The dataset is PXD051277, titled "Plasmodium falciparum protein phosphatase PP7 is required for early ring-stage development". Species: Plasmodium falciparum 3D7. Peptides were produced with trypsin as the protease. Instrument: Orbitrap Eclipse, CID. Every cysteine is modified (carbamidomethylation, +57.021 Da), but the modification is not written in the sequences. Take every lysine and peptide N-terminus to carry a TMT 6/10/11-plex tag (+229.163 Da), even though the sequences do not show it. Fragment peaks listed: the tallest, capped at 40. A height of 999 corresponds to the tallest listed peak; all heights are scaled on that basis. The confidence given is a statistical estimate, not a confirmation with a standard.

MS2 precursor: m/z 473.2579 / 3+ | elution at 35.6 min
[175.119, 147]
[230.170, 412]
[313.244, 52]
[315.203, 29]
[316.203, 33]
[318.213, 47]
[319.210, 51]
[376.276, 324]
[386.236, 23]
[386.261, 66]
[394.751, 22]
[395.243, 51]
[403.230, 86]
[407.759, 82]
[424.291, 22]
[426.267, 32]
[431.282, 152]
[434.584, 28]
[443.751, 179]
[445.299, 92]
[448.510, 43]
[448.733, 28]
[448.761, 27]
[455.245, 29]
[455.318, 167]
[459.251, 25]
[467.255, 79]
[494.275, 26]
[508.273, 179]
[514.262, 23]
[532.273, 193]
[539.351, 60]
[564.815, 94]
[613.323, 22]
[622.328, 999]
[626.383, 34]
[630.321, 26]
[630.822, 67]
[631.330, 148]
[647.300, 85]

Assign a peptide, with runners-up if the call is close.
GRLSQDEIDR
Estimated confidence: 0.99

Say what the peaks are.
175.119 is y1, 230.170 is whole tag, 386.236 is b5^2, 403.230 is y3, 426.267 is b2-NH3, 443.751 is b6^2, 467.255 is precursor-H2O^3, 508.273 is b7^2, 514.262 is y4-H2O, 532.273 is y4, 539.351 is b3-NH3, 564.815 is b8^2, 613.323 is b9-H2O^2, 622.328 is b9^2, 626.383 is b4-NH3, 647.300 is y5

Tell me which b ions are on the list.
b5, b6, b7, b8 and b9.

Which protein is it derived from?
Heat shock 70 kDa protein (P11144), residues 521 to 530 (shared; other genes: 2).

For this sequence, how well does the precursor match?
Taking 473.2581 as the calculated m/z, the error equals -0.4 ppm.